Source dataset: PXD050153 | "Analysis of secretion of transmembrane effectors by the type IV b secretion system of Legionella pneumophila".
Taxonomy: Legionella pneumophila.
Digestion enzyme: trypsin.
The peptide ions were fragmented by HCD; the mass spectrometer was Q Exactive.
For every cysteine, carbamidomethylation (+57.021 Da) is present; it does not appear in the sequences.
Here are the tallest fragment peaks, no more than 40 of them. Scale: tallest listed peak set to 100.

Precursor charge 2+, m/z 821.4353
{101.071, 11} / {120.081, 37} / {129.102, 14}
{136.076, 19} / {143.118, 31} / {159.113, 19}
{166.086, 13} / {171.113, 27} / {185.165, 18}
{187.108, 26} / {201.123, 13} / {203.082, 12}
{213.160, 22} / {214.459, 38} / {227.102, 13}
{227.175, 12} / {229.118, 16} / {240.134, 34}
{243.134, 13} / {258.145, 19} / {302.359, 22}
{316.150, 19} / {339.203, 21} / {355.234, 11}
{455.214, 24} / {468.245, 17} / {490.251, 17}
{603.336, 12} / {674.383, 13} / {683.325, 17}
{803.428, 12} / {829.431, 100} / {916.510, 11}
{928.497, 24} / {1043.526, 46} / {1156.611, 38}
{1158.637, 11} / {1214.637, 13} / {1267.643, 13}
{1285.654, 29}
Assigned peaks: 490.251 is y4, 603.336 is y5 +I, 829.431 is y7 +PE, 928.497 is y8 +V, 1043.526 is y9 +D, 1156.611 is y10 +I, 1285.654 is y11 +E, 171.113 is b2 +GI, 258.145 is b3 +S, 1267.643 is b12, 129.102 is y1-H2O, 240.134 is b3-H2O, 339.203 is b4-H2O, 468.245 is b5-H2O, 143.118 is a2, 159.113 is internal SV-CO, 187.108 is internal SV, 201.123 is internal IS, 227.102 is internal PE, 229.118 is internal VE, 243.134 is internal EI, 316.150 is internal SVE, 455.214 is internal PEID, 683.325 is internal PEIDID
Call: GISVEIDVPEIDIDK (confidence 0.99)
Chemical formula: C72H120N16O27
Monoisotopic mass: 1640.8509 Da
Share of listed intensity explained: 69%
Bond coverage: 10 of 14